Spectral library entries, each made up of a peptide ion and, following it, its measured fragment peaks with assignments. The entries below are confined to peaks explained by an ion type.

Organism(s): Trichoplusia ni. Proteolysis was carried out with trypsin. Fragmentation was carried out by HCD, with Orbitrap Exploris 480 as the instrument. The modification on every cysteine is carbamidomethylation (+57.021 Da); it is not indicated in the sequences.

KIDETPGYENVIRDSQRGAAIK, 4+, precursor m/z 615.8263
129.102   999 [y1-H2O]
130.086   241 [y1-NH3]
136.076   132 [immonium Y]
147.113   229 [y1]
217.081   101 [DE-CO internal]
229.118   70 [ID internal]
242.186   65 [b2]
245.076   238 [DE internal]
346.124   75 [DET internal]
357.213   53 [b3]
415.745   100 [y8²⁺]
587.303   82 [b5]
611.570   140 [precursor-NH3⁴⁺]
611.820   178 [precursor-NH3⁴⁺+i]
625.334   570 [y17³⁺]
659.016   125 [y18³⁺]
714.407   106 [y13²⁺]
734.370   147 [b20³⁺]
740.373   58 [y20³⁺]
741.378   72 [b7]
772.064   150 [b21³⁺]
778.069   58 [y21³⁺]
778.928   134 [y14²⁺]
860.460   98 [y15²⁺]
888.970   290 [y16²⁺]
928.985   84 [y17-NH3²⁺]
937.497   839 [y17²⁺]
988.020   106 [y18²⁺]
1052.542   64 [y19²⁺]
1110.054   90 [y20²⁺]
Reliability: almost certain

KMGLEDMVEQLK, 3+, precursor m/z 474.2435
129.102   502 [y1-H2O]
130.086   177 [y1-NH3]
143.118   98 [GL-CO internal]
147.113   344 [y1]
171.113   84 [GL internal]
227.066   82 [ED-H2O internal]
229.118   102 [VE internal]
240.098   197 [EQ-H2O internal]
245.076   64 [ED internal]
258.108   270 [EQ internal]
260.196   370 [y2]
302.154   58 [MGL internal]
308.687   75 [y5²⁺]
357.176   298 [VEQ internal]
370.245   170 [y3-H2O]
371.229   146 [y3-NH3]
388.255   173 [y3]
402.254   63 [a4]
415.182   60 [GLED internal]
430.248   243 [b4]
499.287   377 [y4-H2O]
517.298   999 [y4]
559.291   142 [b5]
616.366   982 [y5]
656.308   133 [b6-H2O]
674.318   971 [b6]
747.408   132 [y6]
805.359   304 [b7]
862.434   102 [y7]
Reliability: almost certain

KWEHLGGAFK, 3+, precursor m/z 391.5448
120.081   886 [immonium F]
129.102   999 [y1-H2O]
130.086   531 [y1-NH3]
147.113   436 [y1]
159.092   158 [immonium W]
186.087   83 [GGA internal]
251.149   73 [HL internal]
267.108   110 [EH internal]
282.632   106 [b4-NH3²⁺]
294.181   197 [y2]
365.205   138 [y7²⁺]
385.868   100 [precursor-NH3³⁺]
396.194   85 [b7-NH3²⁺]
422.240   76 [y4]
427.196   89 [b3-NH3]
453.187   106 [WEH internal]
479.261   531 [y5]
514.251   108 [y9-NH3²⁺]
522.766   95 [y9²⁺]
564.257   131 [b4-NH3]
581.283   295 [b4]
592.346   180 [y6]
729.405   135 [y7]
879.445   88 [b8]
Reliability: almost certain

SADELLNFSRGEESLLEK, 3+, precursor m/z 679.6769
129.102   173 [y1-H2O]
130.086   124 [y1-NH3]
131.081   999 [a2]
147.113   243 [y1]
159.076   500 [b2]
187.071   53 [AD internal]
217.082   84 [ES internal]
243.133   61 [EL internal]
245.076   297 [DE internal]
256.092   43 [b3-H2O]
258.144   202 [y2-H2O]
274.103   274 [b3]
276.155   223 [y2]
358.160   116 [DEL internal]
375.151   46 [a4]
385.135   51 [b4-H2O]
389.239   127 [y3]
403.146   116 [b4]
574.302   43 [y10²⁺]
589.356   48 [y5]
647.835   73 [y11²⁺]
704.857   283 [y12²⁺]
761.398   474 [y13²⁺]
817.940   289 [y14²⁺]
873.454   45 [y15-H2O²⁺]
882.461   141 [y15²⁺]
939.975   373 [y16²⁺]
975.492   47 [y17²⁺]
1133.558   113 [b10]
Reliability: almost certain